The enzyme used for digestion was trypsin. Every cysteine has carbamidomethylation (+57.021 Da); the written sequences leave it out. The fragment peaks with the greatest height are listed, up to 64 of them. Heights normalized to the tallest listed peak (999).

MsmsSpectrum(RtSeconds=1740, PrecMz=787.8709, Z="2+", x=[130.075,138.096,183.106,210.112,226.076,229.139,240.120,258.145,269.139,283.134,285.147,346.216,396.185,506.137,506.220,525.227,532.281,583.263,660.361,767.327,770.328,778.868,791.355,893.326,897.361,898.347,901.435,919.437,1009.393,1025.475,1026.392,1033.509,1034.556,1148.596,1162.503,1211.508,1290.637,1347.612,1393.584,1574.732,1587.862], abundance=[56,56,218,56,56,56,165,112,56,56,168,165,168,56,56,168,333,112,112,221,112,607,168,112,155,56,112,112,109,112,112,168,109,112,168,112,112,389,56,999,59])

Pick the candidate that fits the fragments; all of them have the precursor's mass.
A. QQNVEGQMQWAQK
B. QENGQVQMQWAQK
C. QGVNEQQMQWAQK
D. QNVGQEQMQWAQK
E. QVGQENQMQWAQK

E fits best. Matches among the b and y ions: 5 for A, 5 for B, 7 for C, 5 for D and 10 for E.

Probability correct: 99%
Ions assigned:
mz,ion
258.15,y(2)-NH3
285.15,b(3)
346.22,y(3)
396.19,y(6)²⁺
525.23,b(5)-NH3
532.28,y(4)
660.36,y(5)
767.33,b(7)-NH3
778.87,p-H2O²⁺
897.36,b(8)-H2O
898.35,b(8)-NH3
919.44,y(7)
1025.48,b(9)-H2O
1026.39,b(9)-NH3
1033.51,y(8)
1162.50,y(9)
1211.51,b(10)-H2O
1290.64,y(10)
1347.61,y(11)
1574.73,p